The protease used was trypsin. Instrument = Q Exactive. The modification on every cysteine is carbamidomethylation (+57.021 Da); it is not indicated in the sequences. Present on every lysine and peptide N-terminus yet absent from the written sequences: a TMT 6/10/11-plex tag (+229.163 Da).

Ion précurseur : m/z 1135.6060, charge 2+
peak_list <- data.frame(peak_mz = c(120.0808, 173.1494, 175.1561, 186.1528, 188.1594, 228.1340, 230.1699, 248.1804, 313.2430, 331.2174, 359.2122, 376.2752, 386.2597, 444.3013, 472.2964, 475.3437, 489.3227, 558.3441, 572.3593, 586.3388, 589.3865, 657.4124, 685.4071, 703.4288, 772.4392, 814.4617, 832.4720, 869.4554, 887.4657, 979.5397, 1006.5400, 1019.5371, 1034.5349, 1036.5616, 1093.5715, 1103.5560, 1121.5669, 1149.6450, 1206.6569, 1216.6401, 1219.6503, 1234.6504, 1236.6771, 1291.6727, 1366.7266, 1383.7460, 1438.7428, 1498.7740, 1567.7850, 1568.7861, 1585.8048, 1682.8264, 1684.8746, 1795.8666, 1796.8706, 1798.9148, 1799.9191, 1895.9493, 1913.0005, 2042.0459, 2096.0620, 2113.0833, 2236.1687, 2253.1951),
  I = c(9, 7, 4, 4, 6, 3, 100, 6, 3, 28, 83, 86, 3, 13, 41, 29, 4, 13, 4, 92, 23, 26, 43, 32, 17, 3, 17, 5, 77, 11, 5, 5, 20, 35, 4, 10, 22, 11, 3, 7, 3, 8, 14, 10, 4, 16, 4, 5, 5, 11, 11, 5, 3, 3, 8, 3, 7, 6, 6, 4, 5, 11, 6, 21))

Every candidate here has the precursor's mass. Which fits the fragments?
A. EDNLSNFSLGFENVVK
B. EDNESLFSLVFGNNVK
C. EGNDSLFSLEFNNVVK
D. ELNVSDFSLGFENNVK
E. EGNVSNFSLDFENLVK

Pick D, ELNVSDFSLGFENNVK.

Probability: 99%
Fragment annotation: 230.1699 -> intact tag, 586.3388 -> b3, 376.2752 -> y1, 359.2122 -> b1, 887.4657 -> b6, 685.4071 -> b4, 472.2964 -> b2, 1036.5616 -> y7, 703.4288 -> y4, 475.3437 -> y2, 331.2174 -> a1, 657.4124 -> a4, 589.3865 -> y3, 1121.5669 -> b8, 1034.5349 -> b7, 772.4392 -> b5, 832.4720 -> y5, 1383.7460 -> y10, 1236.6771 -> y9, 444.3013 -> a2, 558.3441 -> a3, 1149.6450 -> y8, 1585.8048 -> y12, 1568.7861 -> y12-NH3, 979.5397 -> y6, 1291.6727 -> b10, 1103.5560 -> b8-H2O, 120.0808 -> imm F, 1234.6504 -> b9, 1216.6401 -> b9-H2O, 1019.5371 -> y7-NH3, 1006.5400 -> a7, 869.4554 -> b6-H2O, 1567.7850 -> b12, 1498.7740 -> y11, 1366.7266 -> y10-NH3, 1093.5715 -> a8, 1438.7428 -> b11, 572.3593 -> y3-NH3, 814.4617 -> y5-H2O, 1219.6503 -> y9-NH3, 1206.6569 -> a9, 228.1340 -> LN internal, 1684.8746 -> y13, 1795.8666 -> b14, 1798.9148 -> y14